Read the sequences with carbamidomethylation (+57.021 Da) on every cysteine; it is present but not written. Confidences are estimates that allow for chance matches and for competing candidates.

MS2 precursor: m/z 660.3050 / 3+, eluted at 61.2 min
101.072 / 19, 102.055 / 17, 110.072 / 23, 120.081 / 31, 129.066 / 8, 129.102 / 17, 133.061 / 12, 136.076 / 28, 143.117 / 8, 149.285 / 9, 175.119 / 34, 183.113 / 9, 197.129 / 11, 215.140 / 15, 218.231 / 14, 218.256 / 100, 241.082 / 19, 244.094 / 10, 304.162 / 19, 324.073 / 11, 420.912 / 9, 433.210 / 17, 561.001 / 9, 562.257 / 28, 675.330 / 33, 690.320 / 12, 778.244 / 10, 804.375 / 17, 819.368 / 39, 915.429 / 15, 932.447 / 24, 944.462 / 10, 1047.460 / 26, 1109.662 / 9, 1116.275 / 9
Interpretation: FREEQELDQELEEER, high
Formula: C82H127N23O34 | Monoisotopic mass: 1977.8916 Da | Bonds covered: 10 of 14 | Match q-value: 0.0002 | Protein match: Trichohyalin (Tchh, A0A0B4J1F9) | Protein positions: 1126-1140 | Species: Mus musculus
Peaks accounted for:
175.119,y1 +R
304.162,y2 +E
433.210,y3 +E
675.330,y5 +LE
804.375,y6 +E
562.257,b4
690.320,b5 +Q
819.368,b6 +E
932.447,b7 +L
1047.460,b8 +D
915.429,b7-NH3
244.094,int. DQ
101.072,Q immonium
102.055,E immonium
120.081,F immonium

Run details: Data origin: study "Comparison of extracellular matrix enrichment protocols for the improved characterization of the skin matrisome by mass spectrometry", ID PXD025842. The material is from Mus musculus. Conditions of this sample: material: back skin; extract: enzymatic decellularization (phospholipase A2). The digest was prepared with trypsin. Instrument used: Q Exactive HF.